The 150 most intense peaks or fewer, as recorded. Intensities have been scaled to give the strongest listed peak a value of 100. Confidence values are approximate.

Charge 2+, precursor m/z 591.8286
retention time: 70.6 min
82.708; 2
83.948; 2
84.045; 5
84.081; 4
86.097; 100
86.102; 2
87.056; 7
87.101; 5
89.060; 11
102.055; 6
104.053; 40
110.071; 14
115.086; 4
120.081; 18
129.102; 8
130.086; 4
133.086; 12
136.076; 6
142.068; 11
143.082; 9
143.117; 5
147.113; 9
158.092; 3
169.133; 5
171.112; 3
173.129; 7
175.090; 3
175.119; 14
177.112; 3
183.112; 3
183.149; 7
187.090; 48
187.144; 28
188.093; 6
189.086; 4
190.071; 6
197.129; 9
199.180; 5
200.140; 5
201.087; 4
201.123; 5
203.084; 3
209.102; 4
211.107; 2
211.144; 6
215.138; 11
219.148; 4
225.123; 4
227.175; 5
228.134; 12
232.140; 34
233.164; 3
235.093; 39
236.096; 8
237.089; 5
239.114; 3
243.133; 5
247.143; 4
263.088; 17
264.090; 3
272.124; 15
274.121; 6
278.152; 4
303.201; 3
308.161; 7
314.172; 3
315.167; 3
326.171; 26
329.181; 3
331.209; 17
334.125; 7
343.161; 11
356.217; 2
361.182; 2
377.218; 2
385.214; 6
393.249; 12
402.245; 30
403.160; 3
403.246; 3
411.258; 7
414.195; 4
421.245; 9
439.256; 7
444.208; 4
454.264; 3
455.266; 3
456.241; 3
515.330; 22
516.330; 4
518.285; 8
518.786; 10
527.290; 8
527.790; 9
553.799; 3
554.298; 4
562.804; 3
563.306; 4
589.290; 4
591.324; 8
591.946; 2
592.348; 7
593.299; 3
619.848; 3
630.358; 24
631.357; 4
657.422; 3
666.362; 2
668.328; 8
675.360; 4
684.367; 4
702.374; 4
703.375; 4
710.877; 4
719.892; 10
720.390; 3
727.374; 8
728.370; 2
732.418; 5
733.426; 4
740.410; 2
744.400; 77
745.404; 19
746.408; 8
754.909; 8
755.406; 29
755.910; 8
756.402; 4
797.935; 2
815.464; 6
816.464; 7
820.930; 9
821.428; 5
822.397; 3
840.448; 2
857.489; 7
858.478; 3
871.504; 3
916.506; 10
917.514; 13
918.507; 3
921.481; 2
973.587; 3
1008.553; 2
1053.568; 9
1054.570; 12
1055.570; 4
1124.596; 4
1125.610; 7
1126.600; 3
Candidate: (pyro)-QITINDLAVGR
Confidence: 99%
Modified residues: cyclisation to pyroglutamate on the N-terminus
Precursor error: +1.9 ppm
Backbone bonds with an ion: 9 of 10
Source protein: thioredoxin-dependent peroxiredoxin (PSYICH_LOCUS6165, A0A9P0CVJ1)
Location: 154-164
Species: Psylliodes chrysocephalus
Ion assignments:
ion	m/z
a1	84.045
Imm-L/I	86.097
Imm-N	87.056
Imm-L/I 13C	87.101
y1-NH3	158.092
y1	175.119
a2	197.129
b2	225.123
internal-AVG	228.134
y2	232.140
b3-H2O	308.161
b3	326.171
internal-TIN	329.181
y3	331.209
internal-IND	343.161
y4	402.245
y4 13C	403.246
a4	411.258
internal-NDLA	414.195
b4-H2O	421.245
b4	439.256
internal-TIND	444.208
y5	515.330
y5 13C	516.330
y6	630.358
y6 13C	631.357
b6	668.328
y7-NH3	727.374
y7	744.400
y7 13C	745.404
y7 13C2	746.408
y8	857.489

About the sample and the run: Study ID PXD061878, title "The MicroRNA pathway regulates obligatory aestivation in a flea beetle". Organism: Psylliodes chrysocephalus. Sample conditions: material: whole body, adult females (pool of 4). The digesting enzyme was trypsin. Data were collected with HCD fragmentation on Q Exactive.